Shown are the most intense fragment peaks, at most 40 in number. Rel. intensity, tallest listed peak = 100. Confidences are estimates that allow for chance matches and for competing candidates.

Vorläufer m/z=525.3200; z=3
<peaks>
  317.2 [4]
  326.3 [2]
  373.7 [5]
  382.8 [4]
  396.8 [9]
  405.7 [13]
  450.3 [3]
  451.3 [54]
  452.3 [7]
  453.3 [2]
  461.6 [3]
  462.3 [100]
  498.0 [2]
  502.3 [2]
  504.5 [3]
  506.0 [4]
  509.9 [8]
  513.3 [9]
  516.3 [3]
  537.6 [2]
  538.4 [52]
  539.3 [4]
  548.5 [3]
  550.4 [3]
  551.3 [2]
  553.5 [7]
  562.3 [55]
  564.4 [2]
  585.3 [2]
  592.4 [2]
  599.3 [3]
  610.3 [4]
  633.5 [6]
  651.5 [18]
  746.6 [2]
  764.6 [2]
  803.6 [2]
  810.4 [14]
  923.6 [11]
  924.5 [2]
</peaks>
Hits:
* (tmtpro)-M(ox)SASILLSK(tmtpro): 99%
Modifications: a TMTpro tag on the N-terminus, oxidation on M1 and a TMTpro tag on K9; Monoisotopic mass: 1572.9406 Da; Mass error: -1.5 ppm; Matched intensity: 82%; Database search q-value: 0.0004; From protein: Protein unc-45 homolog A (UNC45A, Q9H3U1); Residues: 369-377; Precursor neutral mass: 1572.938 Da
Identified fragments: y4++ 382.8, b5-H2O++ 396.8, b5++ 405.7, y1 451.3, b6++ 462.3, b7-H2O++ or y7-NH3++ 509.9, y2 538.4, b8++ or y8++ 562.3, b3-H2O 592.4, b3 610.3, y3-H2O 633.5, y3 651.5, y4 764.6, b5 810.4, b6 923.6, b6 iso1 924.5

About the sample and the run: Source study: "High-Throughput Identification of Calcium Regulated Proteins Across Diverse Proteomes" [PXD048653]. Origin (species): Homo sapiens. Proteome integral solubility alteration (PISA) thermal stability assays were used to find proteins whose thermostability changes with calcium, across human cell lysate, yeast lysate and mouse mitochondria. In these runs, HEK293T lysates treated with EGTA, calcium, magnesium or calcium plus magnesium were heated over a 42-62 °C gradient, and the soluble fractions were TMTpro-multiplexed and fractionated. Recorded for this sample: strain: HEK293T; material: cell lysate, soluble fraction after heating; treatment: thermal gradient 42-62 °C (PISA); fraction: 3. Proteins were proteolysed with trypsin. For these measurements the instrument was Orbitrap Eclipse and fragmentation was done by CID. Fragment tolerance: 0.5 m/z.